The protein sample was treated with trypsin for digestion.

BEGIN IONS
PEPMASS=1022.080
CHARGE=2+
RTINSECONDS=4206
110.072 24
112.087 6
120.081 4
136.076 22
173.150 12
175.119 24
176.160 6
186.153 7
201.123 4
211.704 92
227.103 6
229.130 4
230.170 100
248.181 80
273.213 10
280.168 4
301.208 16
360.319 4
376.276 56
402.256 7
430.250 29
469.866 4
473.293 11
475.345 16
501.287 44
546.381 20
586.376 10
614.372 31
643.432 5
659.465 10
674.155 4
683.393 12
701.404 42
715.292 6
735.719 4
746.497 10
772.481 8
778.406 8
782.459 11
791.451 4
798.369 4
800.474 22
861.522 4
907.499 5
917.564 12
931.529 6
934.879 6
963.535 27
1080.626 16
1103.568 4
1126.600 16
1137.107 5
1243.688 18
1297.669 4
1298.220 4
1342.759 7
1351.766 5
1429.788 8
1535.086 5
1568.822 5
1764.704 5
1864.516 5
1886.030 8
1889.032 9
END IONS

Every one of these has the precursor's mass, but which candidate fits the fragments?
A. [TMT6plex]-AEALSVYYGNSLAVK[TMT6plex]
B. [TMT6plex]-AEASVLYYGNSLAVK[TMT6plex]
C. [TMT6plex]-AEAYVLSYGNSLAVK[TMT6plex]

A - [TMT6plex]-AEALSVYYGNSLAVK[TMT6plex]. Matched b and y ions: 20 for A, 16 for B and 14 for C.

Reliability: high
Assigned peaks: y1+ (376.276) | y2+ (475.345) | y3+ (546.381) | y4+ (659.465) | y5+ (746.497) | y7+ (917.564) | y8+ (1080.626) | y9+ (1243.688) | y10+ (1342.759) | y11+ (1429.788) | b1+ (301.208) | b2+ (430.250) | b3+ (501.287) | b4+ (614.372) | b5+ (701.404) | b6+ (800.474) | b7+ (963.535) | b8+ (1126.600) | b10+ (1297.669) | b13+ (1568.822) | b5-H2O+ (683.393) | b6-H2O+ (782.459) | a1+ (273.213) | a2+ (402.256) | a3+ (473.293) | a4+ (586.376) | a6+ (772.481) | internal LS (201.123) | imm Y (136.076) | tag ion (230.170)